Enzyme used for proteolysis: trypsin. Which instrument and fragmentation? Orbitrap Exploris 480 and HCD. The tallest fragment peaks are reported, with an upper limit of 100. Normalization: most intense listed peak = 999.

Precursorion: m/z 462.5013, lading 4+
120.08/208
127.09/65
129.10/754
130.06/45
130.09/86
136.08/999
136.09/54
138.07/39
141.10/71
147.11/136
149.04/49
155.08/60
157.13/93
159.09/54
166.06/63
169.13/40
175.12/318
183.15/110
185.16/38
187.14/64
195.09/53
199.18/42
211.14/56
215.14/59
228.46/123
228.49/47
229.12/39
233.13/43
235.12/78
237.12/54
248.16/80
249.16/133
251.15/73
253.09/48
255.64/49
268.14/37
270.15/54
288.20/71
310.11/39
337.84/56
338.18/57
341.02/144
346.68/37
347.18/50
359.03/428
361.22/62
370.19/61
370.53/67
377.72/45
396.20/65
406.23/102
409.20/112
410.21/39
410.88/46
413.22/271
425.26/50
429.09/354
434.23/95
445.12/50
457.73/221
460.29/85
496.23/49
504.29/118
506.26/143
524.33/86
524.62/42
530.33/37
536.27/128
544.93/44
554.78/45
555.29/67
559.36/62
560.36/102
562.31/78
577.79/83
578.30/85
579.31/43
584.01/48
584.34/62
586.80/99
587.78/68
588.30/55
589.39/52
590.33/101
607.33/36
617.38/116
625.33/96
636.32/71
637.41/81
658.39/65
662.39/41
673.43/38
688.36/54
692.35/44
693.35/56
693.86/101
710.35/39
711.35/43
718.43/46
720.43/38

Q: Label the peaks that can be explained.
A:
147.11: y1
248.16: y2
434.23: y4
562.31: y5
410.88: y11^3
504.29: b4
617.38: b5
377.72: b6^2
406.23: b7^2
536.27: b9^2
586.80: b10^2
129.10: y1-H2O
130.09: y1-NH3
658.39: y6-NH3
577.79: b10-H2O^2
136.08: imm(Y)
578.30: b10-H2O^2+i

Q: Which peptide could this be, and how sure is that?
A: RYLAIHGMETLKGETK [99%]
Looks chimeric with: RHDSITIVVVSR [z=3] - y1 175.12, y3 361.22, y4 460.29, b4 496.23, y5 559.36